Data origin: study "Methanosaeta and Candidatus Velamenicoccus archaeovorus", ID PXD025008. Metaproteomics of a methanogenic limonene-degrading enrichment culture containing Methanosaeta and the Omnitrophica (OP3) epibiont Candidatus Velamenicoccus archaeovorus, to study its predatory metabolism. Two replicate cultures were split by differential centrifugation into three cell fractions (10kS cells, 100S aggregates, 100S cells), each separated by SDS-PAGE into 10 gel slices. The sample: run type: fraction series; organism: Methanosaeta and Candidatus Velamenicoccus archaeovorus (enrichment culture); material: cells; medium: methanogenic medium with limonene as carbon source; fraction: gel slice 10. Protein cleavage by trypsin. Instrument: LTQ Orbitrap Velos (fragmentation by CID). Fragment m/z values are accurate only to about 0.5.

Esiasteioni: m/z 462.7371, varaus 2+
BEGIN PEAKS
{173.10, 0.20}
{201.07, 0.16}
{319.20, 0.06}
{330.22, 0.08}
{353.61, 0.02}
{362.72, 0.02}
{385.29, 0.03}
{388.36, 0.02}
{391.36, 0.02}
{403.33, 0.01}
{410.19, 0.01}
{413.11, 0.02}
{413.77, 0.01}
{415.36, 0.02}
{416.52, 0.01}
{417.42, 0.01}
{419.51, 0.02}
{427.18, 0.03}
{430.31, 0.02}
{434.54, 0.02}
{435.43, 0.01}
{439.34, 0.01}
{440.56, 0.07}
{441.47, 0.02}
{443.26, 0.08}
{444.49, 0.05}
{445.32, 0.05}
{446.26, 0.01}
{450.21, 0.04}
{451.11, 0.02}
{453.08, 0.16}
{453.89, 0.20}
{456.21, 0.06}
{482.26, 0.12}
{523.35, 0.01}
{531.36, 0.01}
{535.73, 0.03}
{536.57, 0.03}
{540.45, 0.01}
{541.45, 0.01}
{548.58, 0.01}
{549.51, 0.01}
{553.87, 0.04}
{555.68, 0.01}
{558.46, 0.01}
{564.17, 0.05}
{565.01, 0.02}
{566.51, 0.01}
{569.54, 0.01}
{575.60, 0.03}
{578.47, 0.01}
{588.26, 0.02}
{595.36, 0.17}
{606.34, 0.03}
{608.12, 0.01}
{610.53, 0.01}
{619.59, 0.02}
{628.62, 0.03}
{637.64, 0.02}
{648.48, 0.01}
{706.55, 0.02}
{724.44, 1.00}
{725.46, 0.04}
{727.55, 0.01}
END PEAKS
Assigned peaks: 319.20 (y3 +N[+0.9840]GK), 482.26 (y4 +Y), 595.36 (y5 +I), 724.44 (y6 +E), 362.72 (y6 2+), 201.07 (b2 +SI), 330.22 (b3 +E), 443.26 (b4 +I), 606.34 (b5 +Y), 173.10 (a2), 453.89 (prec-H2O 2+), 725.46 (y6 iso1)
Best match: SIEIYN[+0.9840]GK - high, 95%
Chemical formula: C41H65N9O15
Calculated monoisotopic mass: 923.4600 Da
Share of listed intensity explained: 62%
Neutral mass: 923.460 Da
Order not shown by the fragments: S1-I2, N6-K8